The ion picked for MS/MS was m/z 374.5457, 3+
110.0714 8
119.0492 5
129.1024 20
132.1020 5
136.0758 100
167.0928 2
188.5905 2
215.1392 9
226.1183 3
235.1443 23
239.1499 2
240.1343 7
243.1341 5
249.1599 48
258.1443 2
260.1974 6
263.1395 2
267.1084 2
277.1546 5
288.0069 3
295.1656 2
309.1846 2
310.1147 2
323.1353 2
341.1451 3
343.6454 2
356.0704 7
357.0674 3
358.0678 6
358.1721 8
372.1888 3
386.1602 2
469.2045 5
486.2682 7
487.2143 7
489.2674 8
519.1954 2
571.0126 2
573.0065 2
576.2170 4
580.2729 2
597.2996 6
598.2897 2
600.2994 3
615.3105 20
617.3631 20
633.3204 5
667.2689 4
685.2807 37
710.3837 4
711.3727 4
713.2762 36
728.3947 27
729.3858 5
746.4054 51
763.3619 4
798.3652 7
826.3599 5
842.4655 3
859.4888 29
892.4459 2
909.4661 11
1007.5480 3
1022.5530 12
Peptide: VYIEKNDKL (very strong)
PTMs: none | Intensity explained: 61% | Bonds covered: 7 of 8 | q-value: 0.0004 | Protein match: Receptor tyrosine-protein kinase erbB-3 (ERBB3, P21860) | Protein's organism: Homo sapiens | Residues whose order the peaks leave open: N6-D7
Peak labels: y1 (132.1020) | immonium Y (136.0758) | int IE-CO (215.1392) | a2 (235.1443) | int EK-H2O (240.1343) | int IE (243.1341) | int YI-CO (249.1599) | int EK (258.1443) | y2 (260.1974) | b2 (263.1395) | int YI (277.1546) | y5++ (309.1846) | int KND (358.1721) | int EKN (372.1888) | int KNDK (486.2682) | int EKND (487.2143) | y4 (489.2674) | y5 (617.3631) | y6-H2O (728.3947) | y6 (746.4054) | y7-NH3 (842.4655) | y7 (859.4888) | y8 (1022.5530)

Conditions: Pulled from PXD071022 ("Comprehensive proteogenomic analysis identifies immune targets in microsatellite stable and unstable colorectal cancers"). Species of origin: Homo sapiens. Experimental condition: material: primary tumor tissue (large intestine); clinical group: colorectal adenocarcinoma; extract: HLA class I peptides (W6/32 immunoprecipitation). Take into account that no protease digestion was applied to these peptides. Measurements were performed with Orbitrap Ascend as the instrument.